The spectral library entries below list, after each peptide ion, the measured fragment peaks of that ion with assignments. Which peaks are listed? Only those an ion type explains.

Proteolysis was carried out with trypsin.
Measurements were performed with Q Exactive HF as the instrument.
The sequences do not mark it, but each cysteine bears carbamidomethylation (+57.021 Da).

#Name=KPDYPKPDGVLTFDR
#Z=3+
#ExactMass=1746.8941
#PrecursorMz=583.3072
# mz	Abundance	label
136.076	84	imm Y
175.119	33	y1+
213.087	71	internal-PD
215.140	29	internal-LT
226.155	74	b2+
376.149	26	internal-PDY
538.261	34	y4+
651.347	33	y5+
704.357	30	y12++
807.435	37	y7+
810.409	35	y14++
922.472	26	y8+
1019.510	100	y9+
//
ID confidence: 99%

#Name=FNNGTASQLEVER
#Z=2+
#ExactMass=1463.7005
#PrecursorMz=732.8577
# mz	Abundance	label
120.081	100	imm F
175.119	39	y1+
262.119	55	b2+
532.271	20	y4+
645.356	20	y5+
773.418	15	y6+
860.444	61	y7+
931.482	83	y8+
1032.530	23	y9+
1089.557	50	y10+
1203.609	22	y11+
//
ID confidence: 99%

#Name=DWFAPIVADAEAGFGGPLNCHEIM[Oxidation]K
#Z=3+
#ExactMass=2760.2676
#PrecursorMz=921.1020
# mz	Abundance	label
211.144	26	internal-PI
274.119	42	a2+
284.102	16	b2-H2O+
294.148	4	y2+
302.113	100	b2+
310.212	14	internal-PIV
381.250	5	internal-APIV
449.182	29	b3+
496.275	13	internal-PIVAD
520.219	10	b4+
567.314	3	internal-PIVADA
673.332	5	y5+
773.858	3	y14++
833.363	4	y6+
966.941	4	y18++
1016.465	9	y19++
1113.018	3	y21-NH3++
1121.535	22	y21++
1150.570	3	y10-CH4SO+
1157.549	13	y9+
1254.578	4	y11-NH3+
1271.582	11	y11+
1272.578	13	y11+ isotope
1418.662	4	y12+
1475.671	11	y13+
1482.724	5	y14-CH4SO+
1546.688	11	y14+
1547.747	4	b15+
1746.813	4	y16+
1861.793	4	y17+
1932.866	4	y18+
//
ID confidence: 90%

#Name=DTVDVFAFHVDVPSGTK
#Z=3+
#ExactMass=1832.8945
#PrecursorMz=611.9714
# mz	Abundance	label
129.102	18	y1-H2O+
130.087	13	y1-NH3+
147.113	21	y1+
187.108	20	internal-VD-CO
189.087	97	a2+
191.118	7	internal-FA-CO
199.072	42	b2-H2O+
215.103	32	internal-VD
217.083	76	b2+
219.113	18	internal-FA
285.133	13	internal-FH
298.140	33	b3-H2O+
305.182	13	y3+
318.182	13	internal-VFA
362.170	24	internal-DVF
392.213	13	y4+
431.176	18	b4+
433.207	29	internal-DVFA
470.248	47	y9++
489.267	100	y5+
543.784	26	y10++
579.302	28	y11++
588.334	37	y6+
652.836	50	y12++
702.366	25	y13++
703.362	53	y7+
759.879	47	y14++
802.431	56	y8+
809.421	19	y15++
939.493	57	y9+
1086.554	34	y10+
1157.591	16	y11+
//
ID confidence: 99%

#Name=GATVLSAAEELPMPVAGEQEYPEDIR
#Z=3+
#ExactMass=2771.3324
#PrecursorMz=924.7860
# mz	Abundance	label
197.129	16	internal-PV
201.124	15	internal-TV
212.104	15	b3-H2O+
230.116	11	b3+
288.203	91	y2+
311.172	17	b4-H2O+
403.229	12	y3+
454.231	15	internal-PVAGE
629.324	100	y5+
751.860	51	y13++
792.389	56	y6+
921.432	39	y7+
929.445	21	b10+
1042.524	12	b11+
1049.487	36	y8+
1139.580	15	b12+
1235.562	71	y10+
1306.588	48	y11+
1502.704	45	y13+
1730.790	35	y15+
//
ID confidence: 99%